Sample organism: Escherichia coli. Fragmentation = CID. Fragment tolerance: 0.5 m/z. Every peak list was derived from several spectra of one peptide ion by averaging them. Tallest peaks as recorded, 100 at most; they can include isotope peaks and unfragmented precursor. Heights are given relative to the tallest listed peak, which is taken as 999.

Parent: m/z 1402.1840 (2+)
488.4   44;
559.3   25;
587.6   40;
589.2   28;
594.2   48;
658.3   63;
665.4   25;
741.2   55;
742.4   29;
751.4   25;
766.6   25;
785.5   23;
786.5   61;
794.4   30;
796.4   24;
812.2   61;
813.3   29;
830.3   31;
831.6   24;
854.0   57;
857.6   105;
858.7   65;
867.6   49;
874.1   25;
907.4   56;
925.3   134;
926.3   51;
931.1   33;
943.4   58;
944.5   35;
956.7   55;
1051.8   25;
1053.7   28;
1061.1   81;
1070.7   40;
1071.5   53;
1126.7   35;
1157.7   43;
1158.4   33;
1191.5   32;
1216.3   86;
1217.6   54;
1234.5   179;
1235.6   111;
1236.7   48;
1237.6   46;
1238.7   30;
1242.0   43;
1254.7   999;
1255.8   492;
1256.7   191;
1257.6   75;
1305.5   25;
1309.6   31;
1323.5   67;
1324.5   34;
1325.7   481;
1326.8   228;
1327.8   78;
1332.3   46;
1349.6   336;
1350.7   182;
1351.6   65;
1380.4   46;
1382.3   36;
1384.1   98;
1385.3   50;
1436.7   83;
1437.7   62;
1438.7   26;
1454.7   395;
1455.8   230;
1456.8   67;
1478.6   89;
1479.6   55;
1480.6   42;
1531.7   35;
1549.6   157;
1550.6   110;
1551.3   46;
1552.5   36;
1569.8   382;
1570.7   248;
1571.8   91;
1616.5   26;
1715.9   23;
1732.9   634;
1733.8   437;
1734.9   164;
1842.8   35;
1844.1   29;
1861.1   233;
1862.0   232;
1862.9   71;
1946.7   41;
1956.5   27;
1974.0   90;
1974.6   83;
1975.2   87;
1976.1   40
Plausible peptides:
1. ASYTMEFLKYDEAPSNVAQAVIEAR	99%
Calculated mass: 2802.3534 Da; Share of listed intensity explained: 68%; Backbone bonds with an ion: 15 of 24; Source protein: Elongation factor G (fusA, P0A6M8); Organism: Escherichia coli; Order not shown by the fragments: A1-E6, A20-V21, I22-R25
Peak annotations: 488.4 -> y4, 658.3 -> y6, 786.5 -> y7, 857.6 -> y8, 956.7 -> y9, 1070.7 -> y10, 1157.7 -> y11, 1254.7 -> y12, 1325.7 -> y13, 1454.7 -> y14, 1569.8 -> y15, 785.5 -> y15++, 1732.9 -> y16, 1861.1 -> y17, 931.1 -> y17++, 1974.0 -> y18, 1061.1 -> y19++, 830.3 -> b7, 943.4 -> b8, 1071.5 -> b9, 1234.5 -> b10, 1349.6 -> b11, 1478.6 -> b12, 1549.6 -> b13, 1436.7 -> y14-H2O, 665.4 -> b6-H2O, 925.3 -> b8-H2O, 1217.6 -> b10-NH3, 1531.7 -> b13-H2O, 858.7 -> y8 isotope, 926.3 -> b8-H2O isotope, 944.5 -> b8 isotope, 1235.6 -> b10 isotope, 1255.8 -> y12 isotope, 1326.8 -> y13 isotope, 1350.7 -> b11 isotope, 1455.8 -> y14 isotope, 1479.6 -> b12 isotope, 1550.6 -> b13 isotope, 1570.7 -> y15 isotope, 1862.0 -> y17 isotope